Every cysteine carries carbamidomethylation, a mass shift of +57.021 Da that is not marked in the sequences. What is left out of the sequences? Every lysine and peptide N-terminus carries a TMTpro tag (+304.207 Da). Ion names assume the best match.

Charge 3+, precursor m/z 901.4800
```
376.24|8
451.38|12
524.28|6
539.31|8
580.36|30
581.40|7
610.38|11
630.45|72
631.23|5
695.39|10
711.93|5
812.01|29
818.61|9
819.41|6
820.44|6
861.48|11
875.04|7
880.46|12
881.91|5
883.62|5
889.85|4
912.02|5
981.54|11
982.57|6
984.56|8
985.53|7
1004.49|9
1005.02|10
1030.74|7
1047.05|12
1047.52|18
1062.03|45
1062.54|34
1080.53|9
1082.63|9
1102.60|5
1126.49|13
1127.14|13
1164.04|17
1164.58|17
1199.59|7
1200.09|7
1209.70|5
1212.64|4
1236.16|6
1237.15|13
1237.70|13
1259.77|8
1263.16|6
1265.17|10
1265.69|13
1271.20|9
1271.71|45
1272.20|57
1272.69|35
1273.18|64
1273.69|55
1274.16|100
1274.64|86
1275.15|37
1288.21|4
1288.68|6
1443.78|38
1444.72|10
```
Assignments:
| m/z | ion |
|---|---|
| 451.38 | y1 +K |
| 580.36 | y2 +E |
| 695.39 | y3 +D |
| 880.46 | y5 +GQ |
| 981.54 | y6 +T |
| 1080.53 | y7 +V |
| 1209.70 | y8 +E |
| 1443.78 | y10 +YA |
| 1047.05 | y16²⁺ |
| 1082.63 | y17²⁺ +A |
| 1164.58 | y18²⁺ +Y |
| 376.24 | b1 +A |
| 539.31 | b2 +Y |
| 610.38 | b3 +A |
| 820.44 | b5 +PL |
| 524.28 | b7²⁺ +AR |
| 1259.77 | b9 +PD |
| 630.45 | b9²⁺ |
| 711.93 | b10²⁺ +Y |
| 812.01 | b12²⁺ +AE |
| 861.48 | b13²⁺ +V |
| 912.02 | b14²⁺ +T |
| 1005.02 | b16²⁺ +GQ |
| 1062.03 | b17²⁺ +D |
| 1126.49 | b18²⁺ +E |
| 1030.74 | b7-NH3 |
| 581.40 | y2 M+1 |
| 982.57 | y6 M+1 |
| 1444.72 | y10 M+1 |
Best candidate: AYAPLARPDYAEVTGQDEK
Conf.: very strong, 99%
Alternatives: nothing close
Modified residues: only the fixed ones; Theoretical neutral mass: 2701.4208 Da; Precursor mass error: -1.0 ppm; Matched intensity: 37%; Backbone bonds with an ion: 14 of 18; Measured neutral mass: 2701.418 Da

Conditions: The sample under study is from Streptomyces formicae. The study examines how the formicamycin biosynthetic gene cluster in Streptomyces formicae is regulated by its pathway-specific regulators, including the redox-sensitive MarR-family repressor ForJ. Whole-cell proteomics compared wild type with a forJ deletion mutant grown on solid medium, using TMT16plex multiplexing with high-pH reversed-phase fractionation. Conditions of this sample: material: whole-cell biomass; medium: SFM agar; time: 5 days growth. Protease: trypsin. Fragmentation: CID; instrument: Orbitrap Eclipse. Fragment tolerance: 0.5 m/z.